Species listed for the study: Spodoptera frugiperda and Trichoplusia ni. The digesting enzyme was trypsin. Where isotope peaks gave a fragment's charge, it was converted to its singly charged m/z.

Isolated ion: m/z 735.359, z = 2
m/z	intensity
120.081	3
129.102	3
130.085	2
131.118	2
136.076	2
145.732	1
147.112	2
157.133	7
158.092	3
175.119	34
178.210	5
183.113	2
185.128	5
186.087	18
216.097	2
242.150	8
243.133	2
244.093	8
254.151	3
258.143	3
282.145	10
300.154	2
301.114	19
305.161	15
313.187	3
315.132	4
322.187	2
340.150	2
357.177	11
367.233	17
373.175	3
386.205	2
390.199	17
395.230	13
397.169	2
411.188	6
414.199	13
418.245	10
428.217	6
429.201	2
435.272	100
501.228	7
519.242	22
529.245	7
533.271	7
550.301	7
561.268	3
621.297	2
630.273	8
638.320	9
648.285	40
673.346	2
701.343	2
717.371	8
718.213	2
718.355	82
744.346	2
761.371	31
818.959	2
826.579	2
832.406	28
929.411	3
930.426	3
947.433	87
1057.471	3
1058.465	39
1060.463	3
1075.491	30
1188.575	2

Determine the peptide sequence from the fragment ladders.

The neutral mass is 1468.703 Da for the 2+ precursor at m/z 735.359.

y series, read from the C-terminus, beginning at water plus a proton (19.018):
y1 147.112: +128.094 = K
y3 390.199: +243.087 = a gap (could be D + Q, or E + N, or G + W, in either order)
y4 519.242: +129.043 = E
y5 648.285: +129.043 = E
y6 761.371: +113.086 = L/I
y7 832.406: +71.035 = A
y8 947.433: +115.027 = D
y9 1075.491: +128.058 = Q
y10 1188.575: +113.084 = L/I
The gap from the last y ion to the whole peptide (MH+) is 281.14, which corresponds to an unassigned stretch

b series from the N-terminal end, starting value H+ (1.007):
b? 282.145: +281.138 = an unassigned stretch
b? 395.230: +113.085 = L/I
b? 638.320: +243.090 = a gap (could be D + Q, or E + N, or G + W, in either order)

Combined: <gap 281.138>LQDALEE<gap 243.087>K. These steps give only the mass of each gap. Each L may be isoleucine.

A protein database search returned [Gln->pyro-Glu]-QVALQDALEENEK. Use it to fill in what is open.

[Gln->pyro-Glu]-QVA accounts for the 281.138 gap (calc. 281.138).
NE accounts for the 243.087 gap (calc. 243.086).
The peptide's calculated mass is 1468.705 Da.

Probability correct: 0.99
Ions assigned: 129.102 [y1-H2O+]; 130.085 [y1-NH3+]; 147.112 [y1+]; 157.133 [internal AL-CO]; 183.113 [a2+]; 185.128 [internal AL]; 216.097 [internal QD-CO]; 242.150 [internal LQ]; 243.133 [internal LE]; 244.093 [internal QD]; 254.151 [a3+]; 258.143 [y2-H2O+]; 282.145 [b3+]; 300.154 [internal DAL]; 313.187 [internal ALQ]; 315.132 [internal QDA]; 357.177 [internal LQD]; 367.233 [a4+]; 373.175 [y3-NH3+]; 390.199 [y3+]; 395.230 [b4+]; 428.217 [internal ALQD]; 429.201 [internal DALE]; 501.228 [y4-H2O+]; 519.242 [y4+]; 529.245 [y9-H2O++]; 630.273 [y5-H2O+]; 638.320 [b6+]; 648.285 [y5+]; 744.346 [y6-NH3+]; 761.371 [y6+]; 832.406 [y7+]; 947.433 [y8+]; 1058.465 [y9-NH3+]; 1075.491 [y9+]; 1188.575 [y10+]